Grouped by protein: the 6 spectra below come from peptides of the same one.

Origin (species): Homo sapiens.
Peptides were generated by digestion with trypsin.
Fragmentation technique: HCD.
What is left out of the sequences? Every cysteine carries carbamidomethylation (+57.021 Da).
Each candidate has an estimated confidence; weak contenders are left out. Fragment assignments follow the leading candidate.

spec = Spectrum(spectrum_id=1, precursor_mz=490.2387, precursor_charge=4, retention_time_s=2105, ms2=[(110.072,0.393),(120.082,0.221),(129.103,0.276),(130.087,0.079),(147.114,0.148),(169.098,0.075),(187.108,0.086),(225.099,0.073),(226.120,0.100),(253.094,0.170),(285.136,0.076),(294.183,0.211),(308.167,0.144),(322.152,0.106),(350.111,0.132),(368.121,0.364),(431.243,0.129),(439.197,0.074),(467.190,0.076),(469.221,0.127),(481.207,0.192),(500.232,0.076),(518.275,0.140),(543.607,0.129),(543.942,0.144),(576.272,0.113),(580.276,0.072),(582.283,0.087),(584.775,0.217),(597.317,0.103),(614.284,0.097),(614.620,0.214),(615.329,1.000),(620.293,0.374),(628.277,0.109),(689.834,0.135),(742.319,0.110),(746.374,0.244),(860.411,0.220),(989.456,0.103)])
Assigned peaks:
m/z 147.114: y1 +K
m/z 294.183: y2 +F
m/z 431.243: y3 +H
m/z 518.275: y4 +S
m/z 615.329: y5 +P
m/z 308.167: y5++
m/z 746.374: y6 +M
m/z 860.411: y7 +N
m/z 989.456: y8 +E
m/z 689.834: y11++ +FNK
m/z 543.607: y13+++ +HL
m/z 620.293: y15+++ +DN(deam)
m/z 467.190: b4
m/z 580.276: b5 +L
m/z 129.103: y1-H2O
m/z 130.087: y1-NH3
m/z 597.317: y5-H2O
m/z 187.108: a2
m/z 439.197: a4
m/z 225.099: int. SH
m/z 253.094: int. N(deam)H
m/z 285.136: int. HF
m/z 322.152: int. PSH
m/z 368.121: int. DN(deam)H
m/z 469.221: int. PSHF
m/z 481.207: int. DN(deam)HL
m/z 110.072: imm H
m/z 120.082: imm F
m/z 543.942: y13+++ isotope
Shortlist:
- VDN(deam)HLFNKENMPSHFK (confidence 99%)

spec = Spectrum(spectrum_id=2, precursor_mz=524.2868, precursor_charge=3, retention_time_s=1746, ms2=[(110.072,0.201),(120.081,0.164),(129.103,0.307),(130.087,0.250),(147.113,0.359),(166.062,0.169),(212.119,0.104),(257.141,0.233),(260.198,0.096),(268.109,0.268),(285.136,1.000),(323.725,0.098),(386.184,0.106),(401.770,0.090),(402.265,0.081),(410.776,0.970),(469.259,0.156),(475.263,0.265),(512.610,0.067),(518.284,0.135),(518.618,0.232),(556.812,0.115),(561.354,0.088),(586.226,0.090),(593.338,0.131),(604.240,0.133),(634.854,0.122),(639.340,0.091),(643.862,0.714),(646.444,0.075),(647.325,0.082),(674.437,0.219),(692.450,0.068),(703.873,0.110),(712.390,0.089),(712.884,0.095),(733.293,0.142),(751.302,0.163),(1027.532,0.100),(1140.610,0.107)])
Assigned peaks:
m/z 147.113: y1 +K
m/z 260.198: y2 +I
m/z 692.450: y5 +RYI
m/z 410.776: y6++ +K
m/z 593.338: y9++ +SYD
m/z 643.862: y10++ +T
m/z 712.390: y11++ +H
m/z 475.263: y11+++
m/z 285.136: b2 +FH
m/z 386.184: b3 +T
m/z 751.302: b6 +SYD
m/z 129.103: y1-H2O
m/z 130.087: y1-NH3
m/z 402.265: y6-NH3++
m/z 634.854: y10-H2O++
m/z 733.293: b6-H2O
m/z 647.325: b10-H2O++
m/z 703.873: b11-H2O++
m/z 257.141: a2
m/z 518.284: parent-H2O+++
m/z 561.354: int. KRYI
m/z 110.072: imm H
m/z 120.081: imm F
m/z 518.618: parent-H2O+++ isotope
Shortlist:
- FHTSYDKRYIIK (confidence 99%)

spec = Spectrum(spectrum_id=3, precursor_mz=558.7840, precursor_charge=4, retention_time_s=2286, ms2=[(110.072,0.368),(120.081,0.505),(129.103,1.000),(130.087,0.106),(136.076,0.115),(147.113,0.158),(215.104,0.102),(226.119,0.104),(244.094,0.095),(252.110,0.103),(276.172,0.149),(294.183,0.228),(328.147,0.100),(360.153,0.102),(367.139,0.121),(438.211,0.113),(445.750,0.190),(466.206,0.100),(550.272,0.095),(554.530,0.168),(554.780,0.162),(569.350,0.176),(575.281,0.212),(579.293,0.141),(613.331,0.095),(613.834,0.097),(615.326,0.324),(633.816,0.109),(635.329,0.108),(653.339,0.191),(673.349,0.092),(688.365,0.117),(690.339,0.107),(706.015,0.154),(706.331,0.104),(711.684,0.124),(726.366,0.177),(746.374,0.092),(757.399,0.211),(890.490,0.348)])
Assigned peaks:
m/z 147.113: y1 +K
m/z 294.183: y2 +F
m/z 569.350: y4 +FK
m/z 890.490: y7 +PSH
m/z 445.750: y7++
m/z 635.329: y15+++
m/z 673.349: y16+++ +N
m/z 711.684: y17+++ +D
m/z 215.104: b2 +VD
m/z 466.206: b4 +NH
m/z 579.293: b5 +L
m/z 726.366: b6 +F
m/z 129.103: y1-H2O
m/z 130.087: y1-NH3
m/z 276.172: y2-H2O
m/z 438.211: a4
m/z 554.530: parent-NH3++++
m/z 244.094: int. EN
m/z 252.110: int. NH
m/z 367.139: int. DNH
m/z 110.072: imm H
m/z 120.081: imm F
m/z 554.780: parent-NH3++++ isotope
Shortlist:
- VDNHLFNKENMPSHFKFK (confidence 99%)

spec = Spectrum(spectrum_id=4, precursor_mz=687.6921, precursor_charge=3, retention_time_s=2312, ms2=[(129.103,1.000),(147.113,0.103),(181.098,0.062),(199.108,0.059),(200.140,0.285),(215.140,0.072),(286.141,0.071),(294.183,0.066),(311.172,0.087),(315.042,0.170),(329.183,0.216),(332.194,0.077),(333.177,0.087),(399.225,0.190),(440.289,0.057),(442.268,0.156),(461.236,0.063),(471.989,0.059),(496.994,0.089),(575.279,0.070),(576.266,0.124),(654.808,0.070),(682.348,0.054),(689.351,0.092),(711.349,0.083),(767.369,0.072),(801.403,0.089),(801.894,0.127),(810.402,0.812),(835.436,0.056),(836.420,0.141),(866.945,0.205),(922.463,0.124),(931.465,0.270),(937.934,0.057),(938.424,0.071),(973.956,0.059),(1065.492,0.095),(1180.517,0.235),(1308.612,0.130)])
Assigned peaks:
m/z 147.113: y1 +K
m/z 332.194: y3 +GQ
m/z 461.236: y4 +E
m/z 576.266: y5 +N(deam)
m/z 689.351: y6 +I
m/z 836.420: y7 +F
m/z 1065.492: y9 +ND
m/z 1180.517: y10 +D
m/z 1308.612: y11 +K
m/z 654.808: y11++
m/z 711.349: y12++ +L
m/z 810.402: y14++ +PT
m/z 866.945: y15++ +L
m/z 931.465: y16++ +E
m/z 200.140: b2 +AK
m/z 329.183: b3 +E
m/z 442.268: b4 +L
m/z 129.103: y1-H2O
m/z 801.403: y14-H2O++
m/z 801.894: y14-NH3++
m/z 922.463: y16-H2O++
m/z 311.172: b3-H2O
m/z 181.098: int. PT-H2O
m/z 199.108: int. PT
m/z 215.140: int. TL
m/z 440.289: int. PTLK
Shortlist:
- AKELPTLKDNDFIN(deam)EGQK (confidence 90%)

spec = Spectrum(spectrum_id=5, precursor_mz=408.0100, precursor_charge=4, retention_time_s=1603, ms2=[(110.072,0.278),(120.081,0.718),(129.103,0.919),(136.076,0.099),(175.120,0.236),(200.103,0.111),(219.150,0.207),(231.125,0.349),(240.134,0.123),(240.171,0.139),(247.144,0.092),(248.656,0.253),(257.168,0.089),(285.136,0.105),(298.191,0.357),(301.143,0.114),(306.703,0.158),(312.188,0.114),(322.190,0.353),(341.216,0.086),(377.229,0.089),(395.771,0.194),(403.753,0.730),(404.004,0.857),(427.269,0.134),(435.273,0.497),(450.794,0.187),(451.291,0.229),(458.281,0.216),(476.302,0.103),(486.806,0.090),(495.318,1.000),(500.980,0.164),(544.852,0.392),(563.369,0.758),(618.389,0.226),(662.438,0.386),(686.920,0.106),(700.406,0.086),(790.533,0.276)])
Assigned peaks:
m/z 175.120: y1 +R
m/z 322.190: y2 +F
m/z 435.273: y3 +L
m/z 563.369: y4 +K
m/z 662.438: y5 +V
m/z 790.533: y6 +K
m/z 395.771: y6++
m/z 495.318: y8++ +AQ
m/z 544.852: y9++ +V
m/z 618.389: y10++ +F
m/z 686.920: y11++ +H
m/z 458.281: y11+++
m/z 500.980: y12+++ +K
m/z 129.103: b2++ +KK
m/z 451.291: y7-NH3++
m/z 486.806: y8-NH3++
m/z 240.171: b2-NH3
m/z 377.229: b3-NH3
m/z 312.188: b5-NH3++
m/z 403.753: parent-NH3++++
m/z 200.103: int. AQ
m/z 219.150: int. FV-CO
m/z 247.144: int. FV
m/z 285.136: int. HF
m/z 427.269: int. VAQK
m/z 110.072: imm H
m/z 120.081: imm F
m/z 404.004: parent-NH3++++ isotope
Shortlist:
- KKHFVAQKVKLFR (confidence 99%)

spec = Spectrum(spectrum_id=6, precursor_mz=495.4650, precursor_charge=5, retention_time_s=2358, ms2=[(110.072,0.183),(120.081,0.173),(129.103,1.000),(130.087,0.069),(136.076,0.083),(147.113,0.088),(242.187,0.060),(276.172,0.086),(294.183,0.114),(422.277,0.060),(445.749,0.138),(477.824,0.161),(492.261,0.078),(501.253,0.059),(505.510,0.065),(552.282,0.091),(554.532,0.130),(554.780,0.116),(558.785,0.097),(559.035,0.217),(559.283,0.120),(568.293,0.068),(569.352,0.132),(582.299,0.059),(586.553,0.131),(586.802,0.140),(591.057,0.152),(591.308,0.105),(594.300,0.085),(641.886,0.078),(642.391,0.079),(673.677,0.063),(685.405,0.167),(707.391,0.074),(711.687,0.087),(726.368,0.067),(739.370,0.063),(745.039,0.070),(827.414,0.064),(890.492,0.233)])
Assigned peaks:
m/z 147.113: y1 +K
m/z 294.183: y2 +F
m/z 422.277: y3 +K
m/z 569.352: y4 +F
m/z 890.492: y7 +PSH
m/z 445.749: y7++
m/z 568.293: y9++ +NM
m/z 827.414: y13++
m/z 711.687: y17+++
m/z 242.187: b2 +IK
m/z 707.391: b6
m/z 129.103: y1-H2O
m/z 130.087: y1-NH3
m/z 276.172: y2-H2O
m/z 559.283: y9-H2O++
m/z 110.072: imm H
m/z 120.081: imm F
Shortlist:
- IKVDNHLFNKENMPSHFKFK (confidence 99%)

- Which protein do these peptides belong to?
  Phosphatidylinositol 5-phosphate 4-kinase type-2 alpha (PIP4K2A, P48426).

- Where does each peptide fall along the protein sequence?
  KKHFVAQKVKLFR (20-32), IKVDNHLFNKENMPSHFKFK (72-91), VDNHLFNKENMPSHFK (74-89), VDNHLFNKENMPSHFKFK (74-91), FHTSYDKRYIIK (134-145), AKELPTLKDNDFINEGQK (227-244).

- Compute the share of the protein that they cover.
  Out of 406 residues, 63; that is 16%.